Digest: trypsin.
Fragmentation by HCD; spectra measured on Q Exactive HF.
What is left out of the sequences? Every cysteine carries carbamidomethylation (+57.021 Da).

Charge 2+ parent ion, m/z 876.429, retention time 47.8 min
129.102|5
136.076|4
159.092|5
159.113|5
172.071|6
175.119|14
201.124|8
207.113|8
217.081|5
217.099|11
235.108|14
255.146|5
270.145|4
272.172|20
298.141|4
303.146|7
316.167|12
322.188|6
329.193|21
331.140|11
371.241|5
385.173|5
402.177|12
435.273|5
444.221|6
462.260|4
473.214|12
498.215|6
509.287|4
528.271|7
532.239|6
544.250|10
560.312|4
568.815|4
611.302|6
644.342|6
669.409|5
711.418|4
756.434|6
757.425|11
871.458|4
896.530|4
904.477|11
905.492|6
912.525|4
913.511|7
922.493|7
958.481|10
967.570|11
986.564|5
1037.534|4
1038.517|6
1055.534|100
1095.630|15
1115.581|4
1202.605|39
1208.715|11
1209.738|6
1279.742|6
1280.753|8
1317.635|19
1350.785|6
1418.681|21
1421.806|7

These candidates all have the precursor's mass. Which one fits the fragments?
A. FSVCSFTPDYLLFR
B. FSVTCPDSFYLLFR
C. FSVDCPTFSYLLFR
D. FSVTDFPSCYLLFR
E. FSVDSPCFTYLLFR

Choice D (FSVTDFPSCYLLFR). Per candidate, the matched b and y ions number 7 for A, 7 for B, 6 for C, 12 for D and 6 for E.

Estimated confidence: almost certain, 99%
Interpreted peaks:
136.08  imm Y
175.12  y1
201.12  int(VT)
207.11  a2
217.08  int(TD)
217.10  b2-H2O
235.11  b2
316.17  b3-H2O
322.19  y2
435.27  y3
528.27  y8++
532.24  b5-H2O
711.42  y5
871.46  y6
958.48  y7
1037.53  y8-H2O
1038.52  y8-NH3
1055.53  y8
1202.61  y9
1317.64  y10
1418.68  y11